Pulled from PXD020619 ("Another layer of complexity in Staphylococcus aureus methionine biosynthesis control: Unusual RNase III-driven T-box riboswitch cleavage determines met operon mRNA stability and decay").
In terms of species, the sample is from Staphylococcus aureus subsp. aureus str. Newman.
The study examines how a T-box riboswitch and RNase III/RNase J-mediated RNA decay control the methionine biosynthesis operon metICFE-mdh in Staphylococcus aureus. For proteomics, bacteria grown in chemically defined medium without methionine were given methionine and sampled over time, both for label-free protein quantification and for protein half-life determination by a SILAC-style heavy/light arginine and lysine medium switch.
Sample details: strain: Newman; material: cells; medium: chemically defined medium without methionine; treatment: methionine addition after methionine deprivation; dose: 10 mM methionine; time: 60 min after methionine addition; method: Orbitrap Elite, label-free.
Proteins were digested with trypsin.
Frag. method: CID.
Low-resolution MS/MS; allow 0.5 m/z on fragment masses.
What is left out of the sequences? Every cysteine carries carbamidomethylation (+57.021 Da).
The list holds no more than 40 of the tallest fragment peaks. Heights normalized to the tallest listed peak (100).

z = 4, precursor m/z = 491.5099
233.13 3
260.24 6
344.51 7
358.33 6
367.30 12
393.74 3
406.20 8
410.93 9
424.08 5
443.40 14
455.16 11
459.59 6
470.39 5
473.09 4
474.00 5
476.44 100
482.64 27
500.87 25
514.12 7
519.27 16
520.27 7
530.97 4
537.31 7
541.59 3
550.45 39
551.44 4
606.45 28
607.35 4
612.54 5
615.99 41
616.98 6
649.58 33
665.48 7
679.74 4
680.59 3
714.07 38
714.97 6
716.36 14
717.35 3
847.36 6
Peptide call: QGTHLPVMVDVTHSTGRK [firm, 99%]
Theoretical neutral mass: 1962.0105 Da
Error: -0.0 ppm
Matched intensity: 69%
Cleavages seen: 7 of 17
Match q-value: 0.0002
Protein match: DAHP synthetase-chorismate mutase (NWMN_1630, A0A0H3K927)
Residues: 284-301
Neutral mass: 1962.010 Da
Order not shown by the fragments: Q1-H4, D10-V11, T12-K18
Marked peaks: 476.44: y13+++ | 615.99: y11++ | 550.45: y10++ | 714.07: y13++ | 482.64: b9++ | 500.87: y9++ | 519.27: b5-H2O | 716.36: b7-NH3 | 443.40: y8++ or y4-H2O | 367.30: b7++ or y10+++ | 410.93: y11+++ | 406.20: b4-H2O | 537.31: b5 | 665.48: y12++ | 847.36: b8-NH3 | 424.08: b4 | 393.74: y7++ | 717.35: b7-NH3 isotope